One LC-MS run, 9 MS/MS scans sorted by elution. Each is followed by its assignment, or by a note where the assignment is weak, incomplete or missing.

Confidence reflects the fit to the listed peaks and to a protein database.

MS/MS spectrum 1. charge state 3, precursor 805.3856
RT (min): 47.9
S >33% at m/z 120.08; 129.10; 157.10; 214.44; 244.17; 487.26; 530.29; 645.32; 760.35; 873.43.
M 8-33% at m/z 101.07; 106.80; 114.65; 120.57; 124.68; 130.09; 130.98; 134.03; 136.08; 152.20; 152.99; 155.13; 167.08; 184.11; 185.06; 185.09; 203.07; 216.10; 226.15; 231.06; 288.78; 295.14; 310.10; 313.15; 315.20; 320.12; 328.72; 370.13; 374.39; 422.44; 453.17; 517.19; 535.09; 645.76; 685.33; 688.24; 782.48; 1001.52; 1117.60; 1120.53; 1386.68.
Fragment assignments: 244.17 y2 +PK, 315.20 y3 +A, 530.29 y5 +SQ, 645.32 y6 +D, 760.35 y7 +N(+0.98), 873.43 y8 +L, 1001.52 y9 +K, 1386.68 y13, 231.06 b2 +DD, 129.10 y1-H2O, 130.09 y1-NH3, 226.15 y2-H2O, 685.33 y13-NH3^2+, 310.10 b3-H2O, 203.07 a2, 295.14 int(PSQ-H2O), 313.15 int(PSQ), 101.07 imm(Q)
ID: DDPSQSANVLGEAQKLN(+0.98)DSQAPK with an M+1 precursor
Assignment confidence: 75%
Close rivals: DDPSQSAN(+0.98)VLGEAQKLN(+0.98)DSQAPK - 10%

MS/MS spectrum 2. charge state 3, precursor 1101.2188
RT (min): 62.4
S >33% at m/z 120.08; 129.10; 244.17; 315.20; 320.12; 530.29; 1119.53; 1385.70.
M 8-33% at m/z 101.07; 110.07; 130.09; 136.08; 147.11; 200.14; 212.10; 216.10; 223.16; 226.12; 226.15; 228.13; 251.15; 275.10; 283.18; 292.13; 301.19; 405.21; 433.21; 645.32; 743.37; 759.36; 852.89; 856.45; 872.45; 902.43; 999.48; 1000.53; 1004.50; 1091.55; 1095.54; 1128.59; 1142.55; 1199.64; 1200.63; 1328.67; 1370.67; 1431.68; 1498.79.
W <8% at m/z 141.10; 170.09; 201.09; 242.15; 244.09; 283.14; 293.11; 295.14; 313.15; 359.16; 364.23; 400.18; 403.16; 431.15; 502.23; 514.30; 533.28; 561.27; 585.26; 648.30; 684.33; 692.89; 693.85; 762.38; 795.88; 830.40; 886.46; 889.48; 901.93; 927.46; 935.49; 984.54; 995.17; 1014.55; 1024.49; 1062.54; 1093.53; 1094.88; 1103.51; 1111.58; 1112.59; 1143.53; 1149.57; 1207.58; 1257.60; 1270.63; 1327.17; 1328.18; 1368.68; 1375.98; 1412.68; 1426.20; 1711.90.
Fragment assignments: 147.11 y1 +K, 244.17 y2 +P, 315.20 y3 +A, 530.29 y5 +SQ, 645.32 y6 +D, 759.36 y7 +N, 872.45 y8 +L, 1000.53 y9 +K, 1128.59 y10 +Q, 1199.64 y11 +A, 1328.67 y12 +E, 1385.70 y13 +G, 1498.79 y14 +L, 1711.90 y16 +NV, 856.45 y16^2+, 935.49 y18^2+ +SA, 1091.55 y21^2+ +PSQ, 1270.63 y24^2+ +KDD, 1327.17 y25^2+ +L, 1370.67 y26^2+ +S, 1062.54 y30^3+, 320.12 b3 +N(+0.98)GF, 433.21 b4 +I, 561.27 b5 +Q, 648.30 b6 +S, 889.48 b8 +LK, 1004.50 b9 +D, 1119.53 b10 +D, 1431.68 b13 +PSQ, 901.93 b17^2+, 129.10 y1-H2O, 130.09 y1-NH3, 226.15 y2-H2O, 1111.58 y10-NH3, 1368.68 y13-NH3, 1426.20 y27-NH3^2+, 743.37 b7-H2O, 1142.55 b22-NH3^2+, 292.13 a3, 405.21 a4, 1094.88 p-H2O^3+, 200.14 int(LN-CO), 201.09 int(EA), 216.10 int(QS), 228.13 int(LN), 242.15 int(IQ), 295.14 int(PSQ-H2O), 313.15 int(PSQ), 359.16 int(KDD), 400.18 int(PSQS), 585.26 int(PSQSAN), 101.07 imm(Q), 120.08 imm(F), 902.43 b17^2+ 13C, 1112.59 y10-NH3 13C, 1200.63 y11 13C
ID: N(+0.98)GFIQSLKDDPSQSANVLGEAQKLNDSQAPK with an M+1 precursor
Assignment confidence: 90%
PTMs: deamidation on N1 | Monoisotopic mass: 3299.6270 Da | Matched intensity: 73% | Backbone bonds with an ion: 24 of 30

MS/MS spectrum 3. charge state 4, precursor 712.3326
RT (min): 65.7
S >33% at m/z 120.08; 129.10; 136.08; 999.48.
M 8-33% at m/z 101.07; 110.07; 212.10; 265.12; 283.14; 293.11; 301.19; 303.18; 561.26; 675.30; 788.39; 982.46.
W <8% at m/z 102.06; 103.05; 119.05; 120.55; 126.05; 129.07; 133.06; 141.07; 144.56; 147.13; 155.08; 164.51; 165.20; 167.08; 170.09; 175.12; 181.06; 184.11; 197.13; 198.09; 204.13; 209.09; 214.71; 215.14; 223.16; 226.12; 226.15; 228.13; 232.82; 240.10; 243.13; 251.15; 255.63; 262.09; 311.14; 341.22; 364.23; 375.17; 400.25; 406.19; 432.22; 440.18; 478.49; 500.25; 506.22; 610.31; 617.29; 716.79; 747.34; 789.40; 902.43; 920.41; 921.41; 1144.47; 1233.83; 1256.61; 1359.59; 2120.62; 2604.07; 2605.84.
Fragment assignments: 175.12 y1 +R, 303.18 y2 +Q, 432.22 y3 +E, 561.26 y4 +E, 675.30 y5 +N, 788.39 y6 +L, 902.43 y7 +N, 999.48 y8 +P, 500.25 y8^2+, 506.22 b4, 920.41 b8, 1359.59 b11 +FYE, 982.46 y8-NH3, 184.11 int(PN-CO), 212.10 int(PN), 215.14 int(EI-CO), 228.13 int(LN), 243.13 int(EI), 262.09 int(NM(+15.99)), 265.12 int(YE-CO), 283.14 int(FY-CO), 293.11 int(YE), 311.14 int(FY), 341.22 int(ILN), 375.17 int(LNM(+15.99)), 406.19 int(YEI), 440.18 int(FYE), 101.07 imm(Q), 102.06 imm(E), 120.08 imm(F), 136.08 imm(Y), 921.41 b8 13C
ID: FN(+0.98)KDQQSAFYEILNM(+15.99)PNLNEEQR with an M+1 precursor
Assignment confidence: 85%
Close rivals: FN(+0.98)KDQQSAFYEILN(+0.98)M(+15.99)PNLNEEQR - 5%
A deamidated peptide is hard to tell from a heavier isotope of the unmodified one.
PTMs: deamidation on N2 and oxidation on M15 | Monoisotopic mass: 2844.3025 Da | Matched intensity: 62% | Backbone bonds with an ion: 11 of 22

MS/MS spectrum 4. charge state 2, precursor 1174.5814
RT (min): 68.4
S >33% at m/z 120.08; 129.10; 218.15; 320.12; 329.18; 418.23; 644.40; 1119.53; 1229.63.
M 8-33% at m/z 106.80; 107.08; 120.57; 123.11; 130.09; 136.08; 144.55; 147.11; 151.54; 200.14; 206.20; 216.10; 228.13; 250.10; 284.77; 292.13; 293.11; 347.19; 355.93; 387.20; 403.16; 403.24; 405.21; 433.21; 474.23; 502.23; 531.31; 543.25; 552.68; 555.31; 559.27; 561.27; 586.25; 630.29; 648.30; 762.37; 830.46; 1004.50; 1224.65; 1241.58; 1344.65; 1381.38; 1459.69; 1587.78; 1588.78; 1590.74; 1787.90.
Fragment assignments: 147.11 y1 +K, 218.15 y2 +A, 347.19 y3 +E, 418.23 y4 +A, 531.31 y5 +L, 644.40 y6 +L, 830.46 y8 +AN(+0.98), 1229.63 y12, 1344.65 y13 +D, 1459.69 y14 +D, 1587.78 y15 +K, 1787.90 y17 +SL, 320.12 b3 +N(+0.98)GF, 433.21 b4 +I, 561.27 b5 +Q, 648.30 b6 +S, 1004.50 b9 +LKD, 1119.53 b10 +D, 129.10 y1-H2O, 130.09 y1-NH3, 200.14 y2-H2O, 329.18 y3-H2O, 543.25 b5-H2O, 630.29 b6-H2O, 292.13 a3, 405.21 a4, 216.10 int(QS), 586.25 int(PSQSAN(+0.98)), 120.08 imm(F), 1588.78 y15 13C
ID: N(+0.98)GFIQSLKDDPSQSAN(+0.98)LLAEAK
Assignment confidence: 95%
PTMs: deamidation on N1 and deamidation on N16 | Monoisotopic mass: 2347.1543 Da | Matched intensity: 78% | Backbone bonds with an ion: 15 of 21

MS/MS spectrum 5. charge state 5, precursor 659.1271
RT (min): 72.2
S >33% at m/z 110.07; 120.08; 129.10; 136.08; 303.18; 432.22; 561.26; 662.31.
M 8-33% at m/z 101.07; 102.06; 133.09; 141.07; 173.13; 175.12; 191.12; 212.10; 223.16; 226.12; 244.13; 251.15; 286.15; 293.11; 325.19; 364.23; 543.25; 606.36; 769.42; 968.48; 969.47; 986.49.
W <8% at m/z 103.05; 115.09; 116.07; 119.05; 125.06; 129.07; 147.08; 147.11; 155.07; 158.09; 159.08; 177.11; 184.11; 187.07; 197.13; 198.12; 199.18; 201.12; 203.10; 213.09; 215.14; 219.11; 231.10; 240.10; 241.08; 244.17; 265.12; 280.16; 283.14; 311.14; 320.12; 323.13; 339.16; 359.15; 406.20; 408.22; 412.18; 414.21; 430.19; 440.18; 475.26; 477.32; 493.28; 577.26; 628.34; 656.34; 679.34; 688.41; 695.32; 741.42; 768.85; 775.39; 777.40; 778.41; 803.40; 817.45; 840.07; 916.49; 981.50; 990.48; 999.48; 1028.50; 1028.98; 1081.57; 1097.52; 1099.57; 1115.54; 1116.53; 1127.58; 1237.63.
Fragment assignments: 175.12 y1 +R, 303.18 y2 +Q, 432.22 y3 +E, 561.26 y4 +E, 662.31 y5 +T, 775.39 y6 +L, 986.49 y8 +PN, 1099.57 y9 +L, 187.07 b2 +AD, 430.19 b4 +N(+0.98)K, 577.26 b5 +F, 695.32 b12^2+, 768.85 b13^2+ +F, 158.09 y1-NH3, 286.15 y2-NH3, 414.21 y3-H2O, 543.25 y4-H2O, 968.48 y8-H2O, 969.47 y8-NH3, 1081.57 y9-H2O, 412.18 b4-H2O, 159.08 a2, 184.11 int(PN-CO), 191.12 int(AF-CO), 197.13 int(LT-H2O), 203.10 int(TE-CO), 212.10 int(PN), 213.09 int(TE-H2O), 215.14 int(LT), 219.11 int(AF), 223.16 int(LH-CO), 231.10 int(TE), 244.13 int(N(+0.98)K), 251.15 int(LH), 265.12 int(YE-CO), 283.14 int(FY-CO), 293.11 int(YE), 311.14 int(FY), 325.19 int(LPN), 359.15 int(DN(+0.98)K), 364.23 int(ILH), 406.20 int(YEI), 440.18 int(FYE), 477.32 int(ILHL), 493.28 int(EILH), 101.07 imm(Q), 102.06 imm(E), 110.07 imm(H), 120.08 imm(F), 136.08 imm(Y)
ID: ADN(+0.98)KFNKEQQNAFYEILHLPNLTEEQR with an M+1 precursor
Assignment confidence: 85%
PTMs: deamidation on N3 | Monoisotopic mass: 3289.6004 Da | Matched intensity: 73% | Backbone bonds with an ion: 13 of 26

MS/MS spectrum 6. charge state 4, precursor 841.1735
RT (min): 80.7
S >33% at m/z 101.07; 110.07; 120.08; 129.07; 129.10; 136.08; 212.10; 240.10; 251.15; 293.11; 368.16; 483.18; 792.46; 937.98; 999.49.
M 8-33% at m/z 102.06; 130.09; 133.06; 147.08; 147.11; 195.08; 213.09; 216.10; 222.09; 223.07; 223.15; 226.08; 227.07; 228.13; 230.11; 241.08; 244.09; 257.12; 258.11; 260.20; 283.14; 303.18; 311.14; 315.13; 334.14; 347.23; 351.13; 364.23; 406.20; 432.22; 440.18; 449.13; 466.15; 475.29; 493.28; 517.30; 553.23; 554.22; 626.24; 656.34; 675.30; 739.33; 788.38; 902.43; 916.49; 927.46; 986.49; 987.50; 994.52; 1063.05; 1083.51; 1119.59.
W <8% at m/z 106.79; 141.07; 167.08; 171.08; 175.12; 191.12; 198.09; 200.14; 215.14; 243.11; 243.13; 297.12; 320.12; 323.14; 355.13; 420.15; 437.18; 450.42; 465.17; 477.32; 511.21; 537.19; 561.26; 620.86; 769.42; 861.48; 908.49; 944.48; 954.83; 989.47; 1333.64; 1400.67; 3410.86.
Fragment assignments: 147.11 y1 +K, 260.20 y2 +L, 347.23 y3 +S, 475.29 y4 +Q, 792.46 y7 +GFI, 937.98 y16^2+, 994.52 y17^2+ +L, 1063.05 y18^2+ +H, 1119.59 y19^2+ +L, 258.11 b2 +EQ, 129.10 y1-H2O, 130.09 y1-NH3, 240.10 b2-H2O, 241.08 b2-NH3, 368.16 b3-H2O, 483.18 b4-H2O, 554.22 b5-H2O, 102.06 a1, 230.11 a2, 198.09 int(QS-H2O), 200.14 int(NL-CO), 212.10 int(PN), 215.14 int(LT), 216.10 int(QS), 223.15 int(LH-CO), 228.13 int(NL), 243.13 int(EI), 244.09 int(QN(+0.98)), 251.15 int(LH), 257.12 int(QQ), 283.14 int(FY-CO), 293.11 int(YE), 311.14 int(FY), 315.13 int(QN(+0.98)A), 320.12 int(N(+0.98)GF), 334.14 int(N(+0.98)AF), 364.23 int(ILH), 406.20 int(YEI), 440.18 int(FYE), 477.32 int(ILHL), 493.28 int(EILH), 511.21 int(AFYE), 101.07 imm(Q), 110.07 imm(H), 120.08 imm(F), 136.08 imm(Y)
ID: EQQN(+0.98)AFYEILHLPNLTEEQRN(+0.98)GFIQSLK
Assignment confidence: 60%
Close rivals: EQQNAFYEILHLPN(+0.98)LTEEQRNGFIQSLK with an M+1 precursor - 15%; EQQN(+0.98)AFYEILHLPN(+0.98)LTEEQRNGFIQSLK - 10%

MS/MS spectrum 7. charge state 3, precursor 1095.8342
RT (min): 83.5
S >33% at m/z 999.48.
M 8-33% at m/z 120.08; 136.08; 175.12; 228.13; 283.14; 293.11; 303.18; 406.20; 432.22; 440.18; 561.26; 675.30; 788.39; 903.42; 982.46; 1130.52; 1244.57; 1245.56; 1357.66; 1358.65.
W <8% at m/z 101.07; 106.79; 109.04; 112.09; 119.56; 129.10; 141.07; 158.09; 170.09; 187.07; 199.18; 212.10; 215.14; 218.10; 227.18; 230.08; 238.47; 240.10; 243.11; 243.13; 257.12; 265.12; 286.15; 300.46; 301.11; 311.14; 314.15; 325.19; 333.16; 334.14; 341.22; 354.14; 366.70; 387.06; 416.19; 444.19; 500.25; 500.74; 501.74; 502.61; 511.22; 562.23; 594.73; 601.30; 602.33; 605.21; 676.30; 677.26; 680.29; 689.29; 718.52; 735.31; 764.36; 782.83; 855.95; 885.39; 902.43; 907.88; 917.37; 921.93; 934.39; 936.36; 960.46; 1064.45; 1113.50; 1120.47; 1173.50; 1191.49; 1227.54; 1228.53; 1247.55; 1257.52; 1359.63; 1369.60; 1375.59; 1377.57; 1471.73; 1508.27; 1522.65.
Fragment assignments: 175.12 y1 +R, 303.18 y2 +Q, 432.22 y3 +E, 561.26 y4 +E, 675.30 y5 +N, 788.39 y6 +L, 902.43 y7 +N, 999.48 y8 +P, 500.25 y8^2+, 1130.52 y9 +M, 1244.57 y10 +N, 1357.66 y11 +L, 187.07 b2 +AD, 301.11 b3 +N, 562.23 b5 +NF, 677.26 b6 +N(+0.98), 934.39 b8 +KE, 1375.59 b12, 1522.65 b13 +F, 907.88 b15^2+ +YE, 158.09 y1-NH3, 286.15 y2-NH3, 982.46 y8-NH3, 1113.50 y9-NH3, 1227.54 y10-NH3, 917.37 b8-NH3, 199.18 int(IL-CO), 212.10 int(PN), 215.14 int(EI-CO), 227.18 int(IL), 228.13 int(LN), 230.08 int(DN), 243.11 int(QN), 243.13 int(EI), 257.12 int(QQ), 265.12 int(YE-CO), 283.14 int(FY-CO), 293.11 int(YE), 311.14 int(FY), 314.15 int(QNA), 325.19 int(PNL), 333.16 int(NAF), 341.22 int(ILN), 406.20 int(YEI), 440.18 int(FYE), 511.22 int(AFYE), 101.07 imm(Q), 112.09 imm(R-NH3), 120.08 imm(F), 136.08 imm(Y)
ID: ADNNFN(+0.98)KEQQNAFYEILNMPNLNEEQR with an M+1 precursor
Assignment confidence: 50%
Close rivals: ADNNFN(+0.98)KEQQNAFYEILN(+0.98)MPNLNEEQR - 30%
A deamidated peptide is hard to tell from a heavier isotope of the unmodified one.

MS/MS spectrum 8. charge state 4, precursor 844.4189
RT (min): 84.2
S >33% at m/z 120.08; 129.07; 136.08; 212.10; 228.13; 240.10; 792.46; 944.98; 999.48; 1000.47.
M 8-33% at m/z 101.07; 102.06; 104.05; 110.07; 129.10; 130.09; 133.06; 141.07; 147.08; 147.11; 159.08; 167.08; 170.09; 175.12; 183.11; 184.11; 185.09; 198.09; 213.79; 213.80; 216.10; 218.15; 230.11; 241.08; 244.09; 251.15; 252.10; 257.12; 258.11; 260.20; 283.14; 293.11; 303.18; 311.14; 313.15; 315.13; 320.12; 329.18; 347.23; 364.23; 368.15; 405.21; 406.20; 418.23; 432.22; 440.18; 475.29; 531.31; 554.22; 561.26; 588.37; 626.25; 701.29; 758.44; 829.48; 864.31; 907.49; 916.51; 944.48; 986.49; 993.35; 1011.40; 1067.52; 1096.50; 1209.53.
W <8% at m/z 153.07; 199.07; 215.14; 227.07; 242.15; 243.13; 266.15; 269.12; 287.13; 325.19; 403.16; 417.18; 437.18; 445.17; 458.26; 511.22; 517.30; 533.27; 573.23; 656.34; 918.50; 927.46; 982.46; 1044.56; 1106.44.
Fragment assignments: 147.11 y1 +K, 260.20 y2 +L, 347.23 y3 +S, 475.29 y4 +Q, 588.37 y5 +I, 792.46 y7 +GF, 907.49 y8 +N(+0.98), 944.48 y16^2+, 258.11 b2 +EQ, 1011.40 b8, 129.10 y1-H2O, 130.09 y1-NH3, 458.26 y4-NH3, 240.10 b2-H2O, 241.08 b2-NH3, 368.15 b3-H2O, 554.22 b5-H2O, 701.29 b6-H2O, 102.06 a1, 230.11 a2, 315.13 int(QN(+0.98)A), 320.12 int(N(+0.98)GF), 325.19 int(LPN), 329.18 int(IQS), 364.23 int(ILH), 406.20 int(YEI), 440.18 int(FYE), 511.22 int(AFYE), 101.07 imm(Q), 110.07 imm(H), 120.08 imm(F), 136.08 imm(Y)
ID: EQQN(+0.98)AFYEILHLPNLNEEQRN(+0.98)GFIQSLK
Assignment confidence: 85%
PTMs: deamidation on N4 and deamidation on N21 | Monoisotopic mass: 3373.6579 Da | Matched intensity: 43% | Backbone bonds with an ion: 10 of 27

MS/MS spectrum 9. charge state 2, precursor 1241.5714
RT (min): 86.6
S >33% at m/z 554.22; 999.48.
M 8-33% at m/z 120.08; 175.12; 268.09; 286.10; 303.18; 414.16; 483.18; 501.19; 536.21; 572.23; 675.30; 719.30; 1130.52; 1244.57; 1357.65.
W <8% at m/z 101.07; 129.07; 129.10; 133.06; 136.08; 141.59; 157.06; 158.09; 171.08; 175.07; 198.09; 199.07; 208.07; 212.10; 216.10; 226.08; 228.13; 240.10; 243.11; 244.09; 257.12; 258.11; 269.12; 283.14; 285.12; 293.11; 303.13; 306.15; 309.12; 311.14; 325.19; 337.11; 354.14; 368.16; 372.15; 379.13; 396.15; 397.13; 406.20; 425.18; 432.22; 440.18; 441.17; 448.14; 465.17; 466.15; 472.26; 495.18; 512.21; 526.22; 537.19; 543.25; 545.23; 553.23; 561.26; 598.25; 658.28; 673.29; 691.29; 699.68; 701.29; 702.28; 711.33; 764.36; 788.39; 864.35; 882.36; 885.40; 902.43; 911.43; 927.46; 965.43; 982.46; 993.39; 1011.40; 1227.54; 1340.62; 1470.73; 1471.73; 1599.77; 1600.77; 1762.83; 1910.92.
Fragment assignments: 175.12 y1 +R, 303.18 y2 +Q, 432.22 y3 +E, 561.26 y4 +E, 675.30 y5 +N, 788.39 y6 +L, 902.43 y7 +N, 999.48 y8 +P, 1130.52 y9 +M, 1244.57 y10 +N, 1357.65 y11 +L, 1470.73 y12 +I, 1599.77 y13 +E, 1762.83 y14 +Y, 258.11 b2 +EQ, 501.19 b4 +Q(+0.98)N, 572.23 b5 +A, 719.30 b6 +F, 882.36 b7 +Y, 1011.40 b8 +E, 158.09 y1-NH3, 543.25 y4-H2O, 658.28 y5-NH3, 885.40 y7-NH3, 982.46 y8-NH3, 1227.54 y10-NH3, 1340.62 y11-NH3, 240.10 b2-H2O, 483.18 b4-H2O, 554.22 b5-H2O, 701.29 b6-H2O, 702.28 b6-NH3, 864.35 b7-H2O, 993.39 b8-H2O, 212.10 int(PN), 216.10 int(Q(+0.98)N-CO), 228.13 int(LN), 244.09 int(Q(+0.98)N), 283.14 int(FY-CO), 293.11 int(YE), 311.14 int(FY), 325.19 int(PNL), 372.15 int(QQ(+0.98)N), 406.20 int(YEI), 440.18 int(FYE), 472.26 int(ILNM), 101.07 imm(Q), 120.08 imm(F), 136.08 imm(Y), 1471.73 y12 13C, 1600.77 y13 13C
ID: EQQ(+0.98)NAFYEILNMPNLNEEQR with an M+1 precursor
Assignment confidence: 90%
PTMs: deamidation on Q3 | Monoisotopic mass: 2480.1278 Da | Matched intensity: 71% | Backbone bonds with an ion: 17 of 19

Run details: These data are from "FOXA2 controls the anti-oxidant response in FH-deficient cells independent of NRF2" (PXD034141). Organism: Mus musculus. Recorded for this sample: strain: Fh1fl/fl cell line; material: cells; genotype: wild type (Fh1 floxed); treatment: normal IgG pull-down; time: 48 hours culture; extract: RIME immunoprecipitation, on-bead tryptic digest. Digestion enzyme: trypsin. Data were collected with HCD fragmentation on Q Exactive HF.